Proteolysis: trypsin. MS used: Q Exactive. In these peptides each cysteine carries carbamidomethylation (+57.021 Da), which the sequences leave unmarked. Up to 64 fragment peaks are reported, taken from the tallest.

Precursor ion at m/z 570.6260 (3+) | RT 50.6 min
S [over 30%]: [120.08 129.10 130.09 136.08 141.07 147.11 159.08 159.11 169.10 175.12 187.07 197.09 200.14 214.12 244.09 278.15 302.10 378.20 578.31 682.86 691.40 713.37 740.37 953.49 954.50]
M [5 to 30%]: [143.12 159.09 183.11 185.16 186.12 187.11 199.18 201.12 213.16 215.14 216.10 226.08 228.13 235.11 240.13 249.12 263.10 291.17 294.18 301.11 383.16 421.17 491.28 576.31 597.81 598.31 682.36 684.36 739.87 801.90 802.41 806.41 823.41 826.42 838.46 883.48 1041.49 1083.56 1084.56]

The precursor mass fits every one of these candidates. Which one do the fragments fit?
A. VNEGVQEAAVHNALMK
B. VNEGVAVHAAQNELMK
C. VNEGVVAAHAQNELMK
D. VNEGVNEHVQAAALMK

Option A, VNEGVQEAAVHNALMK.

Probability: 99%
Peak identities: 147.11 y1, 278.15 y2, 576.31 y5, 713.37 y6, 883.48 y8, 954.50 y9, 1083.56 y10, 684.36 y13++, 214.12 b2, 129.10 y1-H2O, 130.09 y1-NH3, 597.81 y11-NH3++, 739.87 y14-H2O++, 740.37 y14-NH3++, 197.09 b2-NH3, 383.16 b4-NH3, 186.12 a2, 301.11 internal NEG, 598.31 y11-NH3++ 13C, 1084.56 y10 13C